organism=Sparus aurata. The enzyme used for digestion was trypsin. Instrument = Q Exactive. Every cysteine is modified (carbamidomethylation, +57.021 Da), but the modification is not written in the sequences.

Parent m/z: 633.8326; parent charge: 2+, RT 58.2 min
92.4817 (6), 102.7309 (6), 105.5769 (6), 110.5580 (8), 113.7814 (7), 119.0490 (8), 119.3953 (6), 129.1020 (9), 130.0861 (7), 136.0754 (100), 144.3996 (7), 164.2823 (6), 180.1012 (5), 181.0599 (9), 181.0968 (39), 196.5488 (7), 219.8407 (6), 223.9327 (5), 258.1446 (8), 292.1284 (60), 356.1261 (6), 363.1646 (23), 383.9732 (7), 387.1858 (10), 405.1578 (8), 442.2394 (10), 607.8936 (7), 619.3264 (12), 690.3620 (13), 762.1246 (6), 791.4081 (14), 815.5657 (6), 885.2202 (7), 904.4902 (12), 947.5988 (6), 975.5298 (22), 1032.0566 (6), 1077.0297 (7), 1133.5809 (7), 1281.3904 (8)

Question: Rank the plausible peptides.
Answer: YQAITATLEEK [very strong]

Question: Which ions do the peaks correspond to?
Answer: y5 (619.3264), y6 +A (690.3620), y7 +T (791.4081), y8 +I (904.4902), y9 +A (975.5298), b2 +YQ (292.1284), b3 +A (363.1646), y1-H2O (129.1020), y1-NH3 (130.0861), y2-H2O (258.1446), y3-H2O (387.1858), imm Y (136.0754)

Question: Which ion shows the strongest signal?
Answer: m/z 136.0754 is due to imm Y, that is, the immonium ion of tyrosine.

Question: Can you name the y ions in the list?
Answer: y5, y6, y7, y8 and y9.

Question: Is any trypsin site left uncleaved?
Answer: None.

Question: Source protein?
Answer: Large ribosomal subunit protein uL13 (RPL13A, A0A671TW57), residues 168 to 178.